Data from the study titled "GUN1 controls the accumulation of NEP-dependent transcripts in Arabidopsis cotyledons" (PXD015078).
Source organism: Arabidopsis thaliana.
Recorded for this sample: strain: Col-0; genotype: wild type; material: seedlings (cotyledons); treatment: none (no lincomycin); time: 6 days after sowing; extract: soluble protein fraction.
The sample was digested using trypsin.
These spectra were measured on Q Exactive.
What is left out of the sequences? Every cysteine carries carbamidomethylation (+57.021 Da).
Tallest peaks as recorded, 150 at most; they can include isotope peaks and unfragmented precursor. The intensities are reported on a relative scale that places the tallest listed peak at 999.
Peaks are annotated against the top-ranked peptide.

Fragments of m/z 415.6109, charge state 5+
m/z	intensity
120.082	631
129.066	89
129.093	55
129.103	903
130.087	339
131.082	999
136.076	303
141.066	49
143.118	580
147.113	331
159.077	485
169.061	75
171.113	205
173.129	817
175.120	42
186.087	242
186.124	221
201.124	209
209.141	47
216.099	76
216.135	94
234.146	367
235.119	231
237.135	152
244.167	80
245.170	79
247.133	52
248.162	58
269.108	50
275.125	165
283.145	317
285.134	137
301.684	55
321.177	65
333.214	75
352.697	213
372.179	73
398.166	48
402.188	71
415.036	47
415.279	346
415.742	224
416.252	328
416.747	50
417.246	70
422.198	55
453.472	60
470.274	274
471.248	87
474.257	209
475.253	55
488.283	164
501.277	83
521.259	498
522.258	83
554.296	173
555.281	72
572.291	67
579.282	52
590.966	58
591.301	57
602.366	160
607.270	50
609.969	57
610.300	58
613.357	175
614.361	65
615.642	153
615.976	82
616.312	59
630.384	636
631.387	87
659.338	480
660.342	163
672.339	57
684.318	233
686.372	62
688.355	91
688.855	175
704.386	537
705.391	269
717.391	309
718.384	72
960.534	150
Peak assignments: 147.113 = y1 +K, 234.146 = y2 +S, 333.214 = y3 +V, 470.274 = y4 +H, 704.386 = y6 +PH, 352.697 = y6++, 960.534 = y9 +AGK, 688.355 = y12++ +HMF, 615.642 = y16+++, 159.077 = b2 +AS, 129.103 = y1-H2O, 130.087 = y1-NH3, 216.135 = y2-H2O, 686.372 = y6-H2O, 141.066 = b2-H2O, 398.166 = b5-NH3, 131.082 = a2, 216.099 = int. SAG, 372.179 = int. PHH, 471.248 = int. PHHV, 120.082 = imm F, 615.976 = y16+++ 13C, 616.312 = y16+++ 13C2, 705.391 = y6 13C
Rank 1: ASAGQFHHMFAGKPHHVSK (prob. 99%)
PTMs: none
Precursor error: +3.2 ppm
Bonds covered: 9 of 18
Measured neutral mass: 2073.018 Da
Order not shown by the fragments: A1-S2, G4-H7, H8-F10, A11-K13, P14-H15